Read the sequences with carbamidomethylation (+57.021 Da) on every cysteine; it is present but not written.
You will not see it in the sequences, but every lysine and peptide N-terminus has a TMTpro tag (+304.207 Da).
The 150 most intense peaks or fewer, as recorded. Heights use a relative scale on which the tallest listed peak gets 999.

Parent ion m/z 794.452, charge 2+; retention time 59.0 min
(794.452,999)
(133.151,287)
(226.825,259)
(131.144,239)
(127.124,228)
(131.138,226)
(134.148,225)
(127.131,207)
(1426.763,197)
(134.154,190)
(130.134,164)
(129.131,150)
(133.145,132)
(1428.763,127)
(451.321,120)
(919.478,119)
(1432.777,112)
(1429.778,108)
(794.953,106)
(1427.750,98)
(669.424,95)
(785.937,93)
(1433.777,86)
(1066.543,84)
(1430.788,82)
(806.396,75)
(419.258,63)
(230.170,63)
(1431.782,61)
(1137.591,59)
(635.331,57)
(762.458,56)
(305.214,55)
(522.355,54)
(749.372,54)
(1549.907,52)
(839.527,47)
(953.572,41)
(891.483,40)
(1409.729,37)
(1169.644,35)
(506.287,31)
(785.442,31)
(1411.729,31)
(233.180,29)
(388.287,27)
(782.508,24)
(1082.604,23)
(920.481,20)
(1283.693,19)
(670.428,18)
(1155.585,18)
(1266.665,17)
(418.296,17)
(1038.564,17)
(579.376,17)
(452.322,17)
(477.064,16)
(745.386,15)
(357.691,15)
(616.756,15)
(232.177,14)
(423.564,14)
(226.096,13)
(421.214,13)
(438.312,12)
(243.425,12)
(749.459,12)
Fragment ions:
| m/z | ion |
|---|---|
| 127.124 | reporter |
| 127.131 | reporter |
| 129.131 | reporter |
| 130.134 | reporter |
| 131.138 | reporter |
| 131.144 | reporter |
| 133.145 | reporter |
| 133.151 | reporter |
| 134.148 | reporter |
| 134.154 | reporter |
| 305.214 | tag ion |
| 419.258 | b(1) |
| 451.321 | y(1) |
| 452.322 | y(1) 13C |
| 506.287 | b(2) |
| 522.355 | y(2) |
| 635.331 | b(3) |
| 669.424 | y(3) |
| 670.428 | y(3) 13C |
| 749.372 | b(4) |
| 782.508 | y(4) |
| 785.442 | prec-H2O++ |
| 785.937 | prec-NH3++ |
| 794.452 | prec++ |
| 794.953 | prec++ 13C |
| 806.396 | b(5) |
| 839.527 | y(5) |
| 891.483 | a(6) |
| 919.478 | b(6) |
| 920.481 | b(6) 13C |
| 953.572 | y(6) |
| 1066.543 | b(7) |
| 1082.604 | y(7) |
| 1137.591 | b(8) |
| 1169.644 | y(8) |
Sequence: NSENGLFAK (99%)
Modifications: only the fixed ones; Monoisotopic mass: 1586.8914 Da; Share of listed intensity explained: 72%; Cleavages seen: 8 of 8; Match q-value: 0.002; Organism: Bdellovibrio bacteriovorus; Observed mass: 1586.889 Da; Peptide ends: one end was not made by the enzyme

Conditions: The proteins had been digested by trypsin. Mass spectrometer: Orbitrap Fusion Lumos.